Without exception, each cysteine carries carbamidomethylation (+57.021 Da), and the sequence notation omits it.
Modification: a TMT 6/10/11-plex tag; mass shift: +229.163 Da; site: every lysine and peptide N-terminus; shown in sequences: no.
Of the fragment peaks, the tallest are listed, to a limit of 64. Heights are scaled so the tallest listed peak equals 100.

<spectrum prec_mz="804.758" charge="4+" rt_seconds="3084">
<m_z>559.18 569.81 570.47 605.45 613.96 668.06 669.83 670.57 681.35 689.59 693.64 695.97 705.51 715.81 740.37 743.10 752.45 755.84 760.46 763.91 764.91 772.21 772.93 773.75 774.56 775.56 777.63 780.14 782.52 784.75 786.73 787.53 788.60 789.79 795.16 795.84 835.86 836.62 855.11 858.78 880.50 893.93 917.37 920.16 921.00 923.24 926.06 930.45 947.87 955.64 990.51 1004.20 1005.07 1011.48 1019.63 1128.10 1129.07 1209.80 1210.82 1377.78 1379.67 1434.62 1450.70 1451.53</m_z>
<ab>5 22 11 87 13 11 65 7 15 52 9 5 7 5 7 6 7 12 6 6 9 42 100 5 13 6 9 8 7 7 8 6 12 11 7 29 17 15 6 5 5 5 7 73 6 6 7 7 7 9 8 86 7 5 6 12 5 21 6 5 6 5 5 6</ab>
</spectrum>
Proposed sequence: KPVAAAAAAPAPAPAPAPAPAPAKPK
Probability correct: 98%
Elemental formula: C139[13C]16H255N33[15N]4O35 | Intensity explained: 49% | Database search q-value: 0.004 | Protein: Myosin light chain 1/3, skeletal muscle isoform (MYL1, P05976) | Protein's organism: Homo sapiens | Precursor neutral mass: 3215.003 Da
Labelled peaks:
y_9^2+	668.06
y_13^2+	835.86
y_15^2+ +PA	920.16
y_15^3+	613.96
y_16^2+ +A	955.64
y_17^2+ +P	1004.20
y_17^3+	669.83
y_18^3+ +A	693.64
b_8^2+	569.81
b_9 +A	1209.80
b_9^2+	605.45
b_11 +PA	1377.78
b_11^2+	689.59
b_18^2+	990.51
b_9 M+1	1210.82

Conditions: Material from Homo sapiens was analysed. Conditions of this sample: material: formalin-fixed paraffin-embedded tumour tissue; clinical group: soft tissue sarcoma; mixed: 10 sarcoma patient samples plus pooled reference; fraction: high-pH fraction 04. Digested with trypsin. Run on Orbitrap Fusion Lumos, fragmented with CID. MS2 resolution: low (0.5 m/z tolerance).